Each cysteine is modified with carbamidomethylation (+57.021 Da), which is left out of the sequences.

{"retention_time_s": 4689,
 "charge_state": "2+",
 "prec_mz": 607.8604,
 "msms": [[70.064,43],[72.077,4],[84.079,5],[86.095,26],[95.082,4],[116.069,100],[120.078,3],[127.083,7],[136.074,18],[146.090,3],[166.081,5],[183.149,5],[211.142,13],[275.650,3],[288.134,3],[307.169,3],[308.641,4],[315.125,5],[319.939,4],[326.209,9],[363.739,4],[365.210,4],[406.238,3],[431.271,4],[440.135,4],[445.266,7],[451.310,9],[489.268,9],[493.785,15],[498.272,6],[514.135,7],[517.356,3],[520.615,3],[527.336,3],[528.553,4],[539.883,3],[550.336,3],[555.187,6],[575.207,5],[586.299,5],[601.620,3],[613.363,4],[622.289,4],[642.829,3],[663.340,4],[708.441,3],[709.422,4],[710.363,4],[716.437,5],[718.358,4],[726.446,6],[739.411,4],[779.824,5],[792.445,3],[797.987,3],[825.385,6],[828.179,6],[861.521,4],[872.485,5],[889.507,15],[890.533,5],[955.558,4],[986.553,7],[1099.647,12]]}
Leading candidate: ATGK[+43.0058]IVIYPIP, 0.50; [+43.0058]-ATGKIVIYPIP, 0.20
Precursor neutral mass: 1213.706 Da
Fragment annotation for the leading candidate: 70.064 is imm(P); 86.095 is imm(L/I); 116.069 is y1; 136.074 is imm(Y); 211.142 is y2-H2O; 326.209 is y3; 445.266 is b8^2; 489.268 is y4; 493.785 is b9^2; 613.363 is b6; 708.441 is b7-H2O; 709.422 is b7-NH3; 726.446 is b7; 872.485 is b8-NH3; 889.507 is b8; 986.553 is b9; 1099.647 is b10

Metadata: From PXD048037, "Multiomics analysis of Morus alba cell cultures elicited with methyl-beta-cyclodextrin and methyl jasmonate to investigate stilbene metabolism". The sample material stems from Morus alba. Morus alba cell suspension cultures were elicited with methyl-beta-cyclodextrin plus methyl jasmonate to study stilbene biosynthesis. Elicited and control cultures were sampled over a time course, and label-free proteomics was run at 24, 48 and 72 hours alongside RNA-seq used to reannotate the genome. Experimental condition: material: suspension culture cells; extract: total protein, phenol extraction, tryptic digest. Digestion of the proteins employed trypsin. Fragmentation was carried out by CID, with 6550 iFunnel Q-TOF LC/MS as the instrument.